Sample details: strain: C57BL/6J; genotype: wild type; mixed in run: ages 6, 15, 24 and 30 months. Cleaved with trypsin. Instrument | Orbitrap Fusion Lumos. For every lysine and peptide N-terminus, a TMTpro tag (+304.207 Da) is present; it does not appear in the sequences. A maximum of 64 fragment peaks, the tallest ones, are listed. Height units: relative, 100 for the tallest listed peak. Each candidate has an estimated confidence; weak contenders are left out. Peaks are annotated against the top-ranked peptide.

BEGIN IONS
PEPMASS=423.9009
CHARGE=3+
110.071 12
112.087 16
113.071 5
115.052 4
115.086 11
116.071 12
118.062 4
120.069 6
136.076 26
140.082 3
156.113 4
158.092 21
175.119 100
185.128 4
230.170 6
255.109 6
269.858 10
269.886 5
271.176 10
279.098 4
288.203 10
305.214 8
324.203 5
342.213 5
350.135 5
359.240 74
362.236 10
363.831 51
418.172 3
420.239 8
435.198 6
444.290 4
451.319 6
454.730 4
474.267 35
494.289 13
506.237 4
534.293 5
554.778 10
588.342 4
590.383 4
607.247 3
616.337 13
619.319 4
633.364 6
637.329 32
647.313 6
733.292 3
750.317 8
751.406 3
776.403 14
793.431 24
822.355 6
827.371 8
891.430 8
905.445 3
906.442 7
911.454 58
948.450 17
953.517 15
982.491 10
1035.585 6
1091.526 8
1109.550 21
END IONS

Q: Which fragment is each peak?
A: {"y1": 175.119, "y2": 288.203, "y3": 359.240, "y4": 474.267, "y5": 637.329, "y6": 793.431, "y7++": 454.730, "b1": 362.236, "b3": 633.364, "b5": 911.454, "b6": 982.491, "y1-NH3": 158.092, "y2-NH3": 271.176, "y3-NH3": 342.213, "y5-H2O": 619.319, "y6-NH3": 776.403, "y7-NH3": 891.430, "b3-NH3": 616.337, "internal AI": 185.128, "internal YD": 279.098, "internal YDA": 350.135, "internal DRY": 435.198, "internal RYDA": 506.237, "immonium R-NH3": 112.087, "immonium Y": 136.076, "tag ion": 305.214}

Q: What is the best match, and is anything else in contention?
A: GDRYDAIR
Confidence: almost certain
Lower-ranked matches: none in contention

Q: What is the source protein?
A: Ubiquitin-like modifier-activating enzyme 6 (Uba6, Q8C7R4), residues 440 to 447.